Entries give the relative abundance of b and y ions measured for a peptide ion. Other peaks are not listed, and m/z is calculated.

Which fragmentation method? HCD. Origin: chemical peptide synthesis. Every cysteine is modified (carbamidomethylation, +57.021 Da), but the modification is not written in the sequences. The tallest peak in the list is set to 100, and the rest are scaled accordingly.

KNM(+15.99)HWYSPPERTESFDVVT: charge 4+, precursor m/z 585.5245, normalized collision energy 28
120.066 57 y1
219.134 12 y2
357.163 5 b5(2+)
438.695 8 b6(2+)
482.211 14 b7(2+)
527.240 6 b4
530.737 16 b8(2+)
580.298 6 y5
587.267 5 b14(3+)
636.290 2 b15(3+)
674.632 86 b16(3+)
707.655 7 b17(3+)
713.319 3 b5
836.880 2 b13(2+)
876.382 3 b6
880.396 2 b14(2+)
953.931 2 b15(2+)
963.414 9 b7
1011.444 100 b16(2+)
1060.467 3 b8
1060.978 30 b17(2+)

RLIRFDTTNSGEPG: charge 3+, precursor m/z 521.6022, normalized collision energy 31
173.092 69 y2
401.240 7 b6(2+)
559.309 3 b9(2+)
602.825 3 b10(2+)
631.336 14 b11(2+)
695.857 100 b12(2+)

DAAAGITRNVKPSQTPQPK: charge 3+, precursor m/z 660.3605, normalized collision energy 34
147.113 13 y1
187.071 100 b2
244.166 84 y2
258.108 73 b3
329.146 9 b4
372.224 2 y3
386.167 14 b5
441.738 24 y8(2+)
469.277 41 y4
485.259 1 b10(2+)
499.251 2 b6
505.785 4 y9(2+)
570.325 10 y5
597.833 5 b12(2+)
690.391 4 y12(2+)
698.383 9 y6
705.378 2 b14(2+)
740.915 15 y13(2+)
755.902 3 b15(2+)
756.400 6 b8
785.415 20 y7
797.457 6 y14(2+)
804.429 4 b16(2+)
825.968 51 y15(2+)
861.487 47 y16(2+)
868.458 9 b17(2+)
870.443 13 b9
882.468 96 y8
897.005 32 y17(2+)
969.511 21 b10
1010.563 7 y9
1097.606 23 b11

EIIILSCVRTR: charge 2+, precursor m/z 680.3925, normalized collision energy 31
175.119 92 y1
243.134 100 b2
356.218 73 b3
559.329 62 y9(2+)
615.871 67 y10(2+)
778.399 28 y6
891.483 48 y7
1004.567 46 y8

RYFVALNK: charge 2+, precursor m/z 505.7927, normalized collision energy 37
147.113 29 y1
261.156 30 y2
283.658 1 b4(2+)
319.176 1 b5(2+)
320.172 3 b2
374.240 4 y3
445.277 3 y4
467.240 18 b3
566.309 38 b4
637.346 100 b5
750.430 37 b6
864.473 17 b7

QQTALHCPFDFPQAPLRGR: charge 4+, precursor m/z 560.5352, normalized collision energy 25
130.085 2 y3(3+)
175.119 2 y1
257.124 5 b2
298.847 6 y8(3+)
340.180 3 b6(2+)
347.870 2 y9(3+)
399.241 2 y7(2+)
420.195 7 b7(2+)
429.209 2 b4
447.767 49 y8(2+)
467.586 20 y12(3+)
520.930 25 y13(3+)
521.301 46 y9(2+)
566.616 20 y14(3+)
578.815 58 y10(2+)
604.310 31 y15(3+)
627.990 35 y16(3+)
652.349 13 y11(2+)
661.672 63 y17(3+)
679.352 5 b6
700.875 100 y12(2+)
704.358 5 y18(3+)
780.891 23 y13(2+)
849.420 4 y14(2+)
905.962 2 y15(2+)

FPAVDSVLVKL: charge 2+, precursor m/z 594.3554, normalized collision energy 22
132.102 14 y1
245.128 26 b2
260.197 52 y2
316.166 16 b3
359.265 8 y3
387.242 6 y7(2+)
415.234 20 b4
520.821 100 y10(2+)
530.261 9 b5
658.450 9 y6
716.361 8 b7
773.477 24 y7
829.445 21 b8
872.545 18 y8
928.514 48 b9
943.582 42 y9

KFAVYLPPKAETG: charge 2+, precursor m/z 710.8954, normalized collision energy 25
177.087 6 y2
276.171 6 b2
306.130 2 y3
347.208 5 b3
377.167 1 y4
446.276 15 b4
505.262 2 y5
558.334 5 b10(2+)
602.314 6 y6
609.340 12 b5
622.856 16 b11(2+)
673.379 11 b12(2+)
699.367 100 y7
722.424 56 b6
812.451 16 y8
819.476 3 b7
975.515 19 y9
1044.624 3 b9
1074.583 6 y10
1115.661 2 b10
1145.620 12 y11
1244.704 2 b11
1292.688 5 y12

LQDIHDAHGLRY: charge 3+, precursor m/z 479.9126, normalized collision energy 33
182.081 4 y1
242.150 15 b2
323.177 12 y5(2+)
338.182 6 y2
357.177 12 b3
358.696 10 y6(2+)
361.677 2 b6(2+)
416.209 11 y7(2+)
451.266 5 y3
484.738 100 y8(2+)
494.236 5 b9(2+)
508.288 52 y4
541.281 30 y9(2+)
598.794 64 y10(2+)
645.347 33 y5
662.823 21 y11(2+)
716.384 53 y6
722.347 3 b6
831.411 69 y7
968.470 20 y8
1081.554 3 y9

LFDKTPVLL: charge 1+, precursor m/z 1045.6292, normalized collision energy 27
245.186 5 y2
261.160 5 b2
376.187 9 b3
441.307 27 y4
504.282 45 b4
542.355 14 y5
605.329 100 b5
670.450 6 y6
702.382 5 b6
785.477 5 y7
801.451 21 b7
914.535 37 b8
932.545 2 y8

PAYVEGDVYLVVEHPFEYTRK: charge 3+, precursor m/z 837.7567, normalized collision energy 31
147.113 6 y1
169.097 100 b2
303.214 3 y2
332.160 84 b3
431.229 16 b4
470.748 4 y7(2+)
539.277 7 y8(2+)
560.271 9 b5
567.325 10 y4
603.799 3 y9(2+)
617.293 4 b6
653.333 7 y10(2+)
696.367 6 y5
702.867 8 y11(2+)
732.320 8 b7
759.409 12 y12(2+)
831.388 8 b8
840.941 13 y13(2+)
843.436 9 y6
890.475 10 y14(2+)
940.489 91 y7
947.989 5 y15(2+)
976.499 16 y16(2+)
1041.021 23 y17(2+)
1077.548 43 y8
1090.555 14 y18(2+)
1107.536 8 b10
1172.086 9 y19(2+)
1206.604 37 b11
1207.605 24 y20(2+)
1305.659 47 y10
1404.727 28 y11
1517.811 12 y12
1680.874 12 y13

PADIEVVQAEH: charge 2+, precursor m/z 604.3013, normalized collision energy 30
169.097 34 b2
284.124 100 b3
397.208 24 b4
484.215 28 y4
526.251 25 b5
583.283 29 y5
625.319 19 b6
682.352 35 y6
724.388 6 b7
811.394 44 y7
924.479 21 y8
1039.505 39 y9
1110.543 22 y10

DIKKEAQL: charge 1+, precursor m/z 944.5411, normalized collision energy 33
229.118 7 b2
357.213 14 b3
485.308 46 b4
588.335 88 y5
614.351 100 b5
685.388 86 b6
716.430 45 y6
813.446 63 b7
829.514 17 y7

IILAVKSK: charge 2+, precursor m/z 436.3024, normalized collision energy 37
147.113 7 y1
227.175 70 b2
234.145 44 y2
323.218 4 y6(2+)
340.259 5 b3
362.240 68 y3
379.760 1 y7(2+)
411.297 1 b4
461.308 39 y4
532.345 55 y5
645.429 100 y6
758.513 16 y7